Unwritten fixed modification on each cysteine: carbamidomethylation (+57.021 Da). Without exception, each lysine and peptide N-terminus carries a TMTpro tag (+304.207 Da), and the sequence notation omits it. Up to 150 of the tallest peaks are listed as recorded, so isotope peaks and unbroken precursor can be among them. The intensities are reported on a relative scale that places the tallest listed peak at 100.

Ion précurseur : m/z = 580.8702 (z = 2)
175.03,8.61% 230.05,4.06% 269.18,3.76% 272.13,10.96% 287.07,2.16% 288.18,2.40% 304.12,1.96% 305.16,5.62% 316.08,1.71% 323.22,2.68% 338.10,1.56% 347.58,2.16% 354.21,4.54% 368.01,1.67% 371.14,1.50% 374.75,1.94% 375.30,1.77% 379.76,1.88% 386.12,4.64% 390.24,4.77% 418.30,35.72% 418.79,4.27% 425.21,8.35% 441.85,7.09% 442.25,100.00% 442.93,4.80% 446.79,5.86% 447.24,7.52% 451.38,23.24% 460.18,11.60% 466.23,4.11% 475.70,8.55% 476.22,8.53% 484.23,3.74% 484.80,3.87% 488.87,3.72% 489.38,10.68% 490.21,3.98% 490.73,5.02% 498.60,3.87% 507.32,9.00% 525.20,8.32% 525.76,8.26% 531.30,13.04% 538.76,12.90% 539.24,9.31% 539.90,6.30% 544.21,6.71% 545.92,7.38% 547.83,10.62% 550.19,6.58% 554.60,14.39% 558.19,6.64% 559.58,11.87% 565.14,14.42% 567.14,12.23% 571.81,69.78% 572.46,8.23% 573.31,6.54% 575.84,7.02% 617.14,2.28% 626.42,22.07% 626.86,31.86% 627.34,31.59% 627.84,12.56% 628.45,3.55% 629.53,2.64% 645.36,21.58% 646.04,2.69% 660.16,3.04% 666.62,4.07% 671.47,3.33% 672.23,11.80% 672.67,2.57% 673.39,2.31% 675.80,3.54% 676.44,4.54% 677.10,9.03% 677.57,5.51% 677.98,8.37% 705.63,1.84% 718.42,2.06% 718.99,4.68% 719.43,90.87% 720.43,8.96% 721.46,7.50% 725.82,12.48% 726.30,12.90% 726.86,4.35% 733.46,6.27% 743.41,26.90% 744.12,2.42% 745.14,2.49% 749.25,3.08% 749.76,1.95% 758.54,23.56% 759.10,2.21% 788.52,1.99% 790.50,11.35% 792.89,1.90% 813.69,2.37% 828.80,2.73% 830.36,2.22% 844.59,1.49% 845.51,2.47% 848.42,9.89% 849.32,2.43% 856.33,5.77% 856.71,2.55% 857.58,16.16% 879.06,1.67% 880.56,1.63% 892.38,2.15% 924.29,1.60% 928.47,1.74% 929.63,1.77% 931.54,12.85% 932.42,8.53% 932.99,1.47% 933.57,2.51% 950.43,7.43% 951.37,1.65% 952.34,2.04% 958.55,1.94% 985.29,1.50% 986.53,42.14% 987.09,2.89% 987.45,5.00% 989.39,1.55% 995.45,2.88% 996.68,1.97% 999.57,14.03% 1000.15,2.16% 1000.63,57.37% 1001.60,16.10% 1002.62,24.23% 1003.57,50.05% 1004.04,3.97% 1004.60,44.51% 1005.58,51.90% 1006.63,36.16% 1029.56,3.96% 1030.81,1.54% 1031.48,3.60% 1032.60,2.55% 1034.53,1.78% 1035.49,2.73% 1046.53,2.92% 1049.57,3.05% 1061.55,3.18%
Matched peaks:
m/z 175.03: y1 +R
m/z 304.12: y2 +E
m/z 743.41: y7
m/z 418.30: b1 +L
m/z 489.38: b2 +A
m/z 645.36: b4 +VG
m/z 758.54: b5 +L
m/z 857.58: b6 +V
m/z 986.53: b7 +E
m/z 627.34: b4-H2O
m/z 390.24: a1
m/z 571.81: parent-H2O^2+
m/z 490.21: b2 13C
Candidates, best first:
1. LAVGLVER: 99%
Modified residues: only the fixed ones
Precursor error: +0.8 ppm
Share of listed intensity explained: 20%
Backbone bonds with an ion: 6 of 7
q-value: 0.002
Protein match: Acetate kinase (ackA, A0ABY3WKU4)
Protein positions: 37-44
Organism: Streptomyces formicae
Measured neutral mass: 1159.726 Da

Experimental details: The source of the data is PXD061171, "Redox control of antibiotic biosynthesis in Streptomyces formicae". Species: Streptomyces formicae. Recorded for this sample: material: whole-cell biomass; medium: SFM agar; time: 5 days growth. The digestion used trypsin. Mass spectrometer: Orbitrap Eclipse. Fragmentation method: CID. Fragments were measured at unit resolution, so match them within 0.5 m/z.